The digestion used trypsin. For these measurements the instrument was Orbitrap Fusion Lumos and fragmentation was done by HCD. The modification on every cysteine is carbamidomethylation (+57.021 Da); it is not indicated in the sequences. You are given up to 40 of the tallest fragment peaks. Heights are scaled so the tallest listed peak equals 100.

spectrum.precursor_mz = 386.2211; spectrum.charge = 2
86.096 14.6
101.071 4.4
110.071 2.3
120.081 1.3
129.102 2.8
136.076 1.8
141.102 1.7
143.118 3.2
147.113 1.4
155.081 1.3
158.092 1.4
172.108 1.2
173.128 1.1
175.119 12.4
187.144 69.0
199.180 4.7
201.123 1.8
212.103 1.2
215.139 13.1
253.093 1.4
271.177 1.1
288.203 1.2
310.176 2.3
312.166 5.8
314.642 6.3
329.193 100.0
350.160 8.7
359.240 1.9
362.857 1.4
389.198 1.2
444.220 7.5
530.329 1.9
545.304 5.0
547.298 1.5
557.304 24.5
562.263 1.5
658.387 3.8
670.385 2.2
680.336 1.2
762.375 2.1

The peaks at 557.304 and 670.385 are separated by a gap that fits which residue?
A difference of 113.081 is observed; it matches leucine or isoleucine (L/I), residue mass 113.084.

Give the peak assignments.
y1 175.119
y3 329.193
y4 444.220
y5 557.304
y6 670.385
b2 215.139
y1-NH3 158.092
y3-NH3 312.166
a2 187.144
PG internal 155.081
immonium L/I 86.096

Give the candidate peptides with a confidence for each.
TLLDPGR
How sure: 0.99

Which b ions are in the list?
b2.

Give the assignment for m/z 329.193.
m/z 329.193 corresponds to y3, i.e. the last 3 residues (PGR), charge 1+.